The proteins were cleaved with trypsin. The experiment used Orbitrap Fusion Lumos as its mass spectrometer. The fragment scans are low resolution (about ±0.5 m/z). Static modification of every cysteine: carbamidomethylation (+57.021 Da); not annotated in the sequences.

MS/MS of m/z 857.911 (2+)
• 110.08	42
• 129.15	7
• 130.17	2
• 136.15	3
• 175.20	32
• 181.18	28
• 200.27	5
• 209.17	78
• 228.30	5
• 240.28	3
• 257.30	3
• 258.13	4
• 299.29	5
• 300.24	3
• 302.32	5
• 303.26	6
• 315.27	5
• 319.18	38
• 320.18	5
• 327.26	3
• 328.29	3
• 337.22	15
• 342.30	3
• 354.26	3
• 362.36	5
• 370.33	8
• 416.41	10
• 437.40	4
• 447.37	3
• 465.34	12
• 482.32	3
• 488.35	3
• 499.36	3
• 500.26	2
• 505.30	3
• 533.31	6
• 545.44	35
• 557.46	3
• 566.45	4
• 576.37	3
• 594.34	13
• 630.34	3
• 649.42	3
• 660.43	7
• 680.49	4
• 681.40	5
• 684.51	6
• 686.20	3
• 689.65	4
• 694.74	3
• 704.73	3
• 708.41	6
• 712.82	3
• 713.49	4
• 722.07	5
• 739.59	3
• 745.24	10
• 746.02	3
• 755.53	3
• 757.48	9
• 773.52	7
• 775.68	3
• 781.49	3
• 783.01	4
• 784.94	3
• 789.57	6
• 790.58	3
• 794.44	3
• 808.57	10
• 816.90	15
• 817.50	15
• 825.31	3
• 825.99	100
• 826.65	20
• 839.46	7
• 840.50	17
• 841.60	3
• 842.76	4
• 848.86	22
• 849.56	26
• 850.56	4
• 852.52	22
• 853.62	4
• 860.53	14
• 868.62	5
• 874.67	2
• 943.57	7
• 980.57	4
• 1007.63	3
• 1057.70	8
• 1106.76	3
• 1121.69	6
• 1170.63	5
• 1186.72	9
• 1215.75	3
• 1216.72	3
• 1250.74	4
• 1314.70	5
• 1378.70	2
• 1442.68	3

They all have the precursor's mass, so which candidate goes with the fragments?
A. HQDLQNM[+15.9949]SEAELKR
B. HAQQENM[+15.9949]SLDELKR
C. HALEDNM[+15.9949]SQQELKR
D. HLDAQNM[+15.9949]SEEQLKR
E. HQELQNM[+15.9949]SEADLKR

Best fit: B
How many b and y ions does each candidate match? 7 for A, 19 for B, 9 for C, 6 for D and 6 for E.

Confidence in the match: near certain, 99%
Fragment matches: y1 = 175.20; y2 = 303.26; y3 = 416.41; y4 = 545.44; y5 = 660.43; y6 = 773.52; y7 = 860.53; y8 = 1007.63; y9 = 1121.69; y10 = 1250.74; y11 = 1378.70; b2 = 209.17; b3 = 337.22; b4 = 465.34; b5 = 594.34; b6 = 708.41; b10 = 1170.63; y6-H2O = 755.53; b3-H2O = 319.18; b4-H2O = 447.37; b5-H2O = 576.37; a2 = 181.18; a4 = 437.40; prec-H2O++ = 848.86